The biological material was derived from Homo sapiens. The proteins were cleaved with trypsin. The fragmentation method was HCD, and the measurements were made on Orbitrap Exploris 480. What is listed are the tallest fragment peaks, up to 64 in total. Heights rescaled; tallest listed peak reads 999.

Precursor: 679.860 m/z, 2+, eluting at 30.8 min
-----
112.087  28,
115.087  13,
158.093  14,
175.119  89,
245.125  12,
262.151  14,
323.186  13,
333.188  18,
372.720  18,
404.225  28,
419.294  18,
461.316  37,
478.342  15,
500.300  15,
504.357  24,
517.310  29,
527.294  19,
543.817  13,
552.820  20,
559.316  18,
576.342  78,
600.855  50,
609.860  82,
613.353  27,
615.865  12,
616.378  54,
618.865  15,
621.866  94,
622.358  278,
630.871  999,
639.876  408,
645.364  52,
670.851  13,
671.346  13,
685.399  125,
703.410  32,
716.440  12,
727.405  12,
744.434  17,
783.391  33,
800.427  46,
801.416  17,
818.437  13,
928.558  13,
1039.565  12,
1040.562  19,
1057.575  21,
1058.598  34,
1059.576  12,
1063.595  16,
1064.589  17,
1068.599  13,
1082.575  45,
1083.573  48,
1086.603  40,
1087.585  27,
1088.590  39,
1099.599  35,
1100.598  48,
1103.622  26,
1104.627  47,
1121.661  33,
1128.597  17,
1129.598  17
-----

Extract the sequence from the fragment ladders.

The neutral mass is 1357.705 Da for the 2+ precursor at m/z 679.860.

Start at 19.018 (water plus a proton) and follow the y series from the C-terminus:
y1 175.119: +156.101 = R
y2 262.151: +87.032 = S
y3 333.188: +71.037 = A
y4 404.225: +71.037 = A
y5 517.310: +113.085 = L/I
y6 616.378: +99.068 = V
MH+ minus the last y ion: 742.33 = a gap that this step does not resolve

Beginning at a proton (1.007), read the b ions from the N-terminus:
b1 461.316: +460.309 = R with the terminal +304.21
b2 576.342: +115.026 = D

Joining the ladders at b 576.342 and y 616.378: 167.00 = S(+79.97)

Peptide: (tmtpro)-RDS(ph)VLAASR | calculated mass: 1357.704 Da. The mass differences alone cannot distinguish L from I.

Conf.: almost certain
Matched peaks:
ion	m/z
imm R-NH3	112.087
y(1)-NH3	158.093
y(1)	175.119
y(2)-NH3	245.125
y(2)	262.151
y(3)	333.188
b(4)-H3PO4++	372.720
y(4)	404.225
b(1)	461.316
b(7)-H3PO4++	500.300
y(5)	517.310
b(8)-H3PO4++	543.817
b(2)-NH3	559.316
b(2)	576.342
y(6)	616.378
precursor-H3PO4++	630.871
b(3)-H3PO4	645.364
precursor-H2O++	670.851
precursor-NH3++	671.346
y(7)-H3PO4	685.399
b(4)-H3PO4	744.434
y(8)-H3PO4	800.427
b(6)-H3PO4	928.558